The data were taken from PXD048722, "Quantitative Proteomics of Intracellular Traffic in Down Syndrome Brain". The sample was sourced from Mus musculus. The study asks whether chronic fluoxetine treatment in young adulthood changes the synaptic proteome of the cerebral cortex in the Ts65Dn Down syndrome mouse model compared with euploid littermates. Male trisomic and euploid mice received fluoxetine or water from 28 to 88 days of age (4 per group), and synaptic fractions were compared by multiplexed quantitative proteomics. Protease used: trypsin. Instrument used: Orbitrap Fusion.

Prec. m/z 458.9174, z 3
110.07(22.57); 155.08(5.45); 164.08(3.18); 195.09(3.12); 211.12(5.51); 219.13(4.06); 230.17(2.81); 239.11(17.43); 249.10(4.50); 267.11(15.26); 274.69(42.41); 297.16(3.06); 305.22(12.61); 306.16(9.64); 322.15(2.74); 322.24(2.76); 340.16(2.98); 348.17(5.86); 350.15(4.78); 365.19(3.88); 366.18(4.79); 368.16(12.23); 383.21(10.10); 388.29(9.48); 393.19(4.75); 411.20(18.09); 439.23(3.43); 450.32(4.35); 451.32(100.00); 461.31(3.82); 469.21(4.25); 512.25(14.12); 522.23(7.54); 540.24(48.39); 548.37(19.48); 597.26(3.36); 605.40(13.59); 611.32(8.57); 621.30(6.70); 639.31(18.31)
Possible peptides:
1. ATTHEVMGPK[+304.2071] [99%]
Modifications: a TMTpro tag on K10; Molecular formula: C53[13C]7H100N14[15N]2O18S; Theoretical neutral mass: 1373.7298 Da; Bond coverage: 6 of 9; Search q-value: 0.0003; Protein's organism: Mus musculus
Marked peaks:
451.32  y1
548.37  y2
274.69  y2++
605.40  y3
411.20  b4
540.24  b5
639.31  b6
155.08  b2-H2O
393.19  b4-H2O
522.23  b5-H2O
621.30  b6-H2O
383.21  a4
512.25  a5
611.32  a6
211.12  internal TH-CO
239.11  internal TH
249.10  internal HE-H2O
267.11  internal HE
322.15  internal TTH-H2O
340.16  internal TTH
348.17  internal HEV-H2O
350.15  internal THE-H2O
366.18  internal HEV
368.16  internal THE
469.21  internal TTHE
110.07  imm H
305.22  whole tag